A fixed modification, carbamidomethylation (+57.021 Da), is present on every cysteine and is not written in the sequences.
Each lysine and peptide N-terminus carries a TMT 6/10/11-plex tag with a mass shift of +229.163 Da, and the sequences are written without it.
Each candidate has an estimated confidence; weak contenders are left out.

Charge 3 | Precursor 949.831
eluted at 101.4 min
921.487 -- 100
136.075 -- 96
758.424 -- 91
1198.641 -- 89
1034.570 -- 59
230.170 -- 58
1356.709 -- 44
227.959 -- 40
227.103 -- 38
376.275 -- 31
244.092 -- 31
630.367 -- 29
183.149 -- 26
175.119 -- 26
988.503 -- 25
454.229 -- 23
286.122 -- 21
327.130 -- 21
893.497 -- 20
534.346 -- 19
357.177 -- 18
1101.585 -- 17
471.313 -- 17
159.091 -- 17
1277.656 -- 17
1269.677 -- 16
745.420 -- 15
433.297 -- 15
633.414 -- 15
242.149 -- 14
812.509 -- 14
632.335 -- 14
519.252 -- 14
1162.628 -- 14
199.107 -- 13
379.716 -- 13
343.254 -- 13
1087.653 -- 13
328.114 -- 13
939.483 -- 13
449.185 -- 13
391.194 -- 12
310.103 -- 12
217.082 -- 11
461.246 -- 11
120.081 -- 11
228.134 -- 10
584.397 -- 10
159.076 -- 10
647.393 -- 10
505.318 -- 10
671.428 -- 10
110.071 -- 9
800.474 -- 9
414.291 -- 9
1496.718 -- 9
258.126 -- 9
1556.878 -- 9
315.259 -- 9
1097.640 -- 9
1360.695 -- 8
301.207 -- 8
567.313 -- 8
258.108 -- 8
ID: LTGEQYLQDTLSAPINELIQSER
How sure: very strong
Calculated mass: 2846.4865 Da; Matched intensity: 65%; Backbone bonds with an ion: 17 of 22; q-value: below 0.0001; Neutral mass: 2846.471 Da
Interpreted peaks: b6 = 921.49 | imm Y = 136.08 | b5 = 758.42 | y10 = 1198.64 | b7 = 1034.57 | cleaved tag = 230.17 | y12 = 1356.71 | internal QD = 244.09 | b4 = 630.37 | y1 = 175.12 | y8 = 988.50 | internal PINE = 454.23 | a6 = 893.50 | internal LQD = 357.18 | y9 = 1101.59 | b9 = 1277.66 | y11 = 1269.68 | y6 = 745.42 | internal LQ = 242.15 | y5 = 632.34 | y4 = 519.25 | b8 = 1162.63 | b1 = 343.25 | y3 = 391.19 | internal DT = 217.08 | internal IN = 228.13 | internal TG = 159.08 | a1 = 315.26 | b10-H2O = 1360.70 | internal PINEL = 567.31 | internal EQ = 258.11

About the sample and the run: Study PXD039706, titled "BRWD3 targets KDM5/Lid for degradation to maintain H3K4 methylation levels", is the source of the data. Species: Drosophila melanogaster. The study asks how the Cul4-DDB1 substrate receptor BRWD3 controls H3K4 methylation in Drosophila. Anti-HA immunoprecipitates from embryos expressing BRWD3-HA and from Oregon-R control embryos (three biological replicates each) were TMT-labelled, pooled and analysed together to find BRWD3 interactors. The sample: material: embryos; time: 18-24 h after egg laying; extract: anti-HA immunoprecipitation; mixed conditions: BRWD3-HA IP and Oregon-R control IP, 3 replicates each. The enzyme used for digestion was trypsin. Fragmentation was carried out by HCD, with Orbitrap Fusion as the instrument.